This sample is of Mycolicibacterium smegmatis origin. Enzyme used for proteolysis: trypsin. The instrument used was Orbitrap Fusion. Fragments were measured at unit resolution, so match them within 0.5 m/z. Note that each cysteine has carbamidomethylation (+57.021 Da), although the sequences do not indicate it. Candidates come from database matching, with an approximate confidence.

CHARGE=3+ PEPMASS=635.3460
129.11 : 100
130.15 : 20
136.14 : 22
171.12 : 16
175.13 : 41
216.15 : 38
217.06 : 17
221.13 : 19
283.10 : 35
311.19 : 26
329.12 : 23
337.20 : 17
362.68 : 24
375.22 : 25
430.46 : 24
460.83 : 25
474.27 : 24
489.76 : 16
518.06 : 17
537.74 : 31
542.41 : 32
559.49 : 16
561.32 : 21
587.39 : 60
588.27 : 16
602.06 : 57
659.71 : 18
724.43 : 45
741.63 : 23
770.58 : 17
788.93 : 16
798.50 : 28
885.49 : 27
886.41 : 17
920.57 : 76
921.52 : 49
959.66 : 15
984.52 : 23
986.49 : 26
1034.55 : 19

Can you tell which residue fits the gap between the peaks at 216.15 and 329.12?
The spacing comes out at 112.97. That corresponds to leucine or isoleucine (L/I), residue mass 113.08.

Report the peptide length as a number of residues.
Its length is 17 residues.

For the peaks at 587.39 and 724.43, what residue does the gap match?
The residue mass of histidine (H) is 137.06, which matches the gap of 137.04.

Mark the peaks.
- y1 +R, 175.13
- y3 +TV, 375.22
- y4 +V, 474.27
- y5 +L, 587.39
- y6 +H, 724.43
- y6^2, 362.68
- y8 +PV, 920.57
- y8^2, 460.83
- y9 +N, 1034.55
- y9^2, 518.06
- y11^2 +PA, 602.06
- b2 +SK, 216.15
- b3 +I, 329.12
- b9, 984.52
- b3-H2O, 311.19
- y12^2 or b12^2, 659.71
- y5 iso1, 588.27
- y8 iso1, 921.52

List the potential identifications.
SKIEEDPANPVHLVTVR
ID confidence: 99%

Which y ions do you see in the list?
y1, y3, y4, y5, y6, y8, y9 and y11.

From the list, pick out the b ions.
b2, b3 and b9.